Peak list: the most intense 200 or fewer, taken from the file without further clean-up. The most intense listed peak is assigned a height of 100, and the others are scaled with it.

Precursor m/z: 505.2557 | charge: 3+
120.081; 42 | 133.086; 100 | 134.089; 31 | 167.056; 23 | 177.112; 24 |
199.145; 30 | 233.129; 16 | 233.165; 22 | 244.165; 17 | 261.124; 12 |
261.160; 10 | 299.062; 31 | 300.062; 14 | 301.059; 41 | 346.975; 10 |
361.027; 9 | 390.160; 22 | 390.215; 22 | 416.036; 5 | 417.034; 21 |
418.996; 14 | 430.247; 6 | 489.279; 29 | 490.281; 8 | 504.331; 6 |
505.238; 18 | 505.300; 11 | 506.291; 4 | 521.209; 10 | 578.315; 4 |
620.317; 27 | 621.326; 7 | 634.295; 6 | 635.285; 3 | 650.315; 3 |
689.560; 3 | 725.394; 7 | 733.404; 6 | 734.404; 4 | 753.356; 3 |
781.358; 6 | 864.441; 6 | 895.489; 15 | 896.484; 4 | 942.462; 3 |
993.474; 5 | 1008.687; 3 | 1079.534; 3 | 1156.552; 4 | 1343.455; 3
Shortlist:
  IFPYEMLMVTNR - very strong
Chemical formula: C69H108N16O18S2
Theoretical neutral mass: 1512.7469 Da
Share of listed intensity explained: 30%
Bond coverage: 8 of 11
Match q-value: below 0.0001
From protein: Actin-binding LIM protein 1 (Ablim1, Q8K4G5)
Residues: 798-809
What each peak is:
ion	m/z
Imm-F	120.08
a2+	233.17
b2+	261.16
y3+	390.22
y4+	489.28
y4+ 13C	490.28
int. PYEM	521.21
y5+	620.32
y5+ 13C	621.33
int. PYEML	634.30
b5+	650.32
y6+	733.40
y6+ 13C	734.40
b6+	781.36
y7+	864.44
y8+	993.47
y9+	1156.55

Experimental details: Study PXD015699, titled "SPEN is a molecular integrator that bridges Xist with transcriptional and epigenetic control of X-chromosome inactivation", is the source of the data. The sample under study is from Mus musculus. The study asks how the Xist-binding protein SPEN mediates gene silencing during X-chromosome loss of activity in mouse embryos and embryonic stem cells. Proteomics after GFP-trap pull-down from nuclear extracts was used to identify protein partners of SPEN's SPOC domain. Recorded for this sample: material: nuclear extract; extract: GFP-trap immunoprecipitate. enzyme=trypsin. Data were collected with HCD fragmentation on Q Exactive HF-X.